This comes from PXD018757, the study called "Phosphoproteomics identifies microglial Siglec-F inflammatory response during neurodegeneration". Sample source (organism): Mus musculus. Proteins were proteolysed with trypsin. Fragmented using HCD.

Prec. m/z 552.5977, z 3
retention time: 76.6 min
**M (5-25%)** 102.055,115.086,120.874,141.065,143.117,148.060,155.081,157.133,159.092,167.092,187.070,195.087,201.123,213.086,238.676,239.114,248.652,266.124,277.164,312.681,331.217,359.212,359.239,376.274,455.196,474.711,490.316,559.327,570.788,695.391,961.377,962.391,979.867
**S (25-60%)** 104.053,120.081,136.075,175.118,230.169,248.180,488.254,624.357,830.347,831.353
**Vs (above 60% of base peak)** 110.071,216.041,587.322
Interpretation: [TMT6plex]-EEVY[Phospho]MAAGHALR, probability 99%
Modified residues: a TMT 6/10/11-plex tag on the N-terminus and phosphorylation on Y4; Chemical formula: C66[13C]4H112N18[15N]O23PS; Theoretical neutral mass: 1654.7741 Da; Precursor mass error: -1.7 ppm; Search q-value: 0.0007; Observed mass: 1654.771 Da; Order not fixed by the main ion series: A10-L11
Interpreted peaks: 102.055 (imm E), 104.053 (imm M), 110.071 (imm H), 136.075 (imm Y), 167.092 (internal-GH-CO), 175.118 (y1), 195.087 (internal-GH), 216.041 (imm Y(ph)), 230.169 (cleaved tag), 248.652 (y4²⁺), 266.124 (internal-AGH), 277.164 (y5²⁺), 312.681 (y6²⁺), 331.217 (a1), 359.212 (b1), 359.239 (y3), 488.254 (b2), 559.327 (a3), 587.322 (b3), 624.357 (y6), 695.391 (y7), 830.347 (b4), 831.353 (b4+i)